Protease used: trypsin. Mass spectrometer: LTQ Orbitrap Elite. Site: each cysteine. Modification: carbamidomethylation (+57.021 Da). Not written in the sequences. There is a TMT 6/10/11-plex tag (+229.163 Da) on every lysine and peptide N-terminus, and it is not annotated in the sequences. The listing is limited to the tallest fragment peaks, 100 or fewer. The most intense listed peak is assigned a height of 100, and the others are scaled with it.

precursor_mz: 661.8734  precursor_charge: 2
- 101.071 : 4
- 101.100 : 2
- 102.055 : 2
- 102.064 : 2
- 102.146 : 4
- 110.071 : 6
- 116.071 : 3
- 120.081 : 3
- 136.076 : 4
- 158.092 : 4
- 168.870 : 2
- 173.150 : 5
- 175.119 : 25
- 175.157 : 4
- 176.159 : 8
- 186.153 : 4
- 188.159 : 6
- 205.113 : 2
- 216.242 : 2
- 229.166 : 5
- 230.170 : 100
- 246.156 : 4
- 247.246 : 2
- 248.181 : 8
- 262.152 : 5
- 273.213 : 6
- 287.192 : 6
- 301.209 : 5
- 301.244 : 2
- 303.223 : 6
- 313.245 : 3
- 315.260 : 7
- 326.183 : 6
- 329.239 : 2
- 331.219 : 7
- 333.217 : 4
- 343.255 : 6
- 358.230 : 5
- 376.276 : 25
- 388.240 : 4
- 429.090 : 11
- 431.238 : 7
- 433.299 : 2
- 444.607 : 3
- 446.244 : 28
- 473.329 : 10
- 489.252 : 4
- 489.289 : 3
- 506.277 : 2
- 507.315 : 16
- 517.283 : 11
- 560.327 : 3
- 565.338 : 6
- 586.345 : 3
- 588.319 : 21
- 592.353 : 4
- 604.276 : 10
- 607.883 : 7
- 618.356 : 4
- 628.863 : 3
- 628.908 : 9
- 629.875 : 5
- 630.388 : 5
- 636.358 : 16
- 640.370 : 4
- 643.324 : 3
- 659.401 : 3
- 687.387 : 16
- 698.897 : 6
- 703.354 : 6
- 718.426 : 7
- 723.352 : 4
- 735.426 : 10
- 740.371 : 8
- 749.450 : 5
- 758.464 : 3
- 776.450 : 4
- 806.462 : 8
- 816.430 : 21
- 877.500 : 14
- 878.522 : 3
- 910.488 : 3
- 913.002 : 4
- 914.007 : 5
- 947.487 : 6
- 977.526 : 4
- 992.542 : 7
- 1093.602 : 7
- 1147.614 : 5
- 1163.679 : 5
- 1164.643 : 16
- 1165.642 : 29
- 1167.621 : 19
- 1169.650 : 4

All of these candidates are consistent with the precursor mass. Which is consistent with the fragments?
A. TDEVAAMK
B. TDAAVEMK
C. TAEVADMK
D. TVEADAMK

Chosen: B (TDAAVEMK).

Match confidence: 0.99
Fragment ions: {"y1": 376.276, "y2": 507.315, "y3": 636.358, "y4": 735.426, "y5": 806.462, "y6": 877.500, "b1": 331.219, "b2": 446.244, "b3": 517.283, "b4": 588.319, "b5": 687.387, "b6": 816.430, "a1": 303.223, "a3": 489.289, "a4": 560.327, "imm E": 102.055, "cleaved tag": 230.170}